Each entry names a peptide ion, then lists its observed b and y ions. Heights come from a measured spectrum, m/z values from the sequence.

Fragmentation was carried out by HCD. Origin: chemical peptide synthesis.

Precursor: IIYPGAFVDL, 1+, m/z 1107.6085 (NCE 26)
227.175=3 [b2]
346.197=1 [y3]
390.239=2 [b3]
487.292=1 [b4]
493.266=2 [y4]
544.313=1 [b5]
615.350=10 [b6]
621.324=1 [y6]
718.377=100 [y7]
762.419=15 [b7]
861.487=14 [b8]
881.440=45 [y8]
976.514=4 [b9]
994.524=1 [y9]

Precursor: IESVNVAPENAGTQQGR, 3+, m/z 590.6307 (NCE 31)
243.134=17 [b2]
295.156=17 [y5++]
360.199=21 [y3]
488.258=29 [y4]
529.255=49 [y10++]
543.277=19 [b5]
589.305=19 [y5]
646.327=100 [y6]
713.383=15 [b7]
717.364=28 [y7]
831.407=30 [y8]
1057.502=37 [y10]

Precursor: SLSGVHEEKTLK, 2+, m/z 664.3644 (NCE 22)
147.113=28 [y1]
201.123=14 [b2]
260.197=11 [y2]
442.745=8 [y7++]
444.245=7 [b5]
489.340=12 [y4]
520.790=15 [y9++]
564.306=100 [y10++]
581.304=11 [b6]
591.312=42 [b11++]
618.382=8 [y5]
747.425=12 [y6]
839.389=26 [b8]
884.484=57 [y7]
1127.605=26 [y10]
1181.616=24 [b11]

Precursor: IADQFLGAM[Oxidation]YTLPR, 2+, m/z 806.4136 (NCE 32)
175.119=8 [y1]
185.128=25 [b2]
272.172=52 [y2]
300.155=16 [b3]
385.256=17 [y3]
428.214=15 [b4]
486.303=10 [y4]
519.276=3 [y9++]
575.282=20 [b5]
592.810=2 [y10++]
649.367=15 [y5]
688.366=3 [b6]
796.402=17 [y6]
816.425=4 [b8]
867.439=15 [y7]
924.461=100 [y8]
963.460=1 [b9]
1037.545=57 [y9]
1184.613=27 [y10]
1312.672=4 [y11]
1427.699=6 [y12]
1498.736=2 [y13]

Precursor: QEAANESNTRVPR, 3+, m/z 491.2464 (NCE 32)
175.119=4 [y1]
258.108=5 [b2]
264.174=1 [y4++]
272.172=6 [y2]
314.698=1 [y5++]
329.146=1 [b3]
371.240=4 [y3]
371.720=2 [y6++]
415.236=28 [y7++]
479.757=30 [y8++]
536.778=83 [y9++]
572.297=61 [y10++]
607.815=100 [y11++]
649.310=1 [b12++]
672.337=17 [y12++]
742.432=1 [y6]

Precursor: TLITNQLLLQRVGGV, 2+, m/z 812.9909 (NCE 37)
118.086=2 [y1]
175.108=3 [y2]
215.139=100 [b2]
232.129=3 [y3]
328.223=12 [b3]
331.198=2 [y4]
429.271=6 [b4]
487.299=27 [y5]
543.314=3 [b5]
615.357=30 [y6]
671.372=5 [b6]
728.441=52 [y7]
784.456=2 [b7]
841.525=54 [y8]
897.540=1 [b8]
954.609=39 [y9]
1082.668=18 [y10]
1196.711=22 [y11]
1294.784=2 [b11]
1297.759=42 [y12]
1393.853=2 [b12]
1410.843=10 [y13]
1523.927=1 [y14]

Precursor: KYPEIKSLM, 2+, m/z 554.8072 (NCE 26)
150.058=6 [y1]
263.142=3 [y2]
292.166=32 [b2]
350.174=1 [y3]
409.228=21 [y7++]
423.740=1 [b7++]
478.269=6 [y4]
480.282=7 [b8++]
490.760=10 [y8++]
518.261=2 [b4]
591.353=6 [y5]
631.345=6 [b5]
720.396=3 [y6]
759.440=5 [b6]
817.449=100 [y7]
846.472=2 [b7]
959.556=2 [b8]
980.512=22 [y8]